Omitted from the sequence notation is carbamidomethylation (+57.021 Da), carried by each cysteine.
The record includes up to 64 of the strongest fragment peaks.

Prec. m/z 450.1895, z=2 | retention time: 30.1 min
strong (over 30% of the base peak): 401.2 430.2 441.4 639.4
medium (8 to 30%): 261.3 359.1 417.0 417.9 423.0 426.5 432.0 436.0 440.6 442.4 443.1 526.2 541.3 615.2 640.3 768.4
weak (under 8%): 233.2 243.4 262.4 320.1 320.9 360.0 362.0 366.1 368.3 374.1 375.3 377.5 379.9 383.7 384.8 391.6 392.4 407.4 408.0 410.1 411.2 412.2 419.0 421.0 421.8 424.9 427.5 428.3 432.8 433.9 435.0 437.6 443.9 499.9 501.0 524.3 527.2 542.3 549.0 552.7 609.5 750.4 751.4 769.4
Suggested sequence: MELS[+79.9663]PSR
Match confidence: 0.80
Other candidates: MELSPS[+79.9663]R [0.15]
Localization is not certain.
Protein's organism: Mus musculus
Peaks accounted for, taking the likeliest candidate:
  233.2 a2
  261.3 b2
  359.1 y3
  360.0 y3+i
  374.1 b3
  401.2 precursor-H3PO4^2
  428.3 y4-H3PO4
  441.4 precursor-H2O^2
  443.1 b4-H3PO4
  443.9 b4-H3PO4+i
  526.2 y4
  527.2 y4+i
  541.3 y5-H3PO4 or b4
  639.4 y5
  640.3 y5+i
  750.4 y6-H2O
  768.4 y6
  769.4 y6+i

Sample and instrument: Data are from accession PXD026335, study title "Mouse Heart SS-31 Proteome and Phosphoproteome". Origin (species): Mus musculus. Experimental condition: material: heart; extract: phosphopeptide enrichment (Fe-IMAC); method: LTQ Orbitrap Velos, CID ion trap MS/MS. Protein digestion was performed with trypsin. The peptide ions were fragmented by CID. The fragment scans are low resolution (about ±0.5 m/z).